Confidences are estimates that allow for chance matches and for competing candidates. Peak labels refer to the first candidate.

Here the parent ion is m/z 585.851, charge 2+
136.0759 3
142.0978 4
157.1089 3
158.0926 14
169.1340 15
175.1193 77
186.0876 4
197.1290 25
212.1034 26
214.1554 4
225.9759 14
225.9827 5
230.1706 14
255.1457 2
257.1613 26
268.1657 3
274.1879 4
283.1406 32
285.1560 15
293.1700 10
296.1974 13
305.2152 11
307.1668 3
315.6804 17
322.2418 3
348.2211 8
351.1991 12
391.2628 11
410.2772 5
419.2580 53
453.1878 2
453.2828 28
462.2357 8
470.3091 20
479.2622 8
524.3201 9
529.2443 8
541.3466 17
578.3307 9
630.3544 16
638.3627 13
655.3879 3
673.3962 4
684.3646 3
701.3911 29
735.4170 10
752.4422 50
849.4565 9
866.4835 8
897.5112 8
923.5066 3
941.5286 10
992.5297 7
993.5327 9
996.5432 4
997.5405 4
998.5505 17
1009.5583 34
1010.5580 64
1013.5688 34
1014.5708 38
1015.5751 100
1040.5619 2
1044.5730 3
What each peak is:
* 175.1193 = y1+
* 419.2580 = b1+
* 752.4422 = y7+
* 283.1406 = internal PNA
* 701.3911 = b4+
* 453.2828 = y4-NH3+
* 257.1613 = y2-NH3+
* 470.3091 = y4+
* 541.3466 = y5+
* 630.3544 = b3+
* 158.0926 = y1-NH3+
* 296.1974 = internal PVV
* 638.3627 = y6-NH3+
* 305.2152 = intact tag
* 391.2628 = a1+
* 735.4170 = y7-NH3+
* 578.3307 = internal PNAPVV
* 524.3201 = y5-NH3+
* 897.5112 = b6+
* 479.2622 = internal PNAPV
* 274.1879 = y2+
* 673.3962 = a4+
* 268.1657 = internal APV
* 157.1089 = y1-H2O+
* 655.3879 = y6+
* 684.3646 = b4-NH3+
Best hit: (tmtpro)-NPNAPVVR (confident)
Mods: a TMTpro tag on the N-terminus
Chemical formula: C45[13C]7H88N14[15N]2O14
Theoretical neutral mass: 1169.6841 Da
Share of listed intensity explained: 46%
Cleavages seen: 6 of 7
Observed mass: 1169.687 Da
Order not shown by the fragments: P5-V6

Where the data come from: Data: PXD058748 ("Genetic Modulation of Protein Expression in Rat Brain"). The sample comes from Rattus norvegicus. Sample conditions: material: whole brain. Protein digestion was performed with trypsin. MS/MS on Orbitrap Fusion, fragmentation by HCD.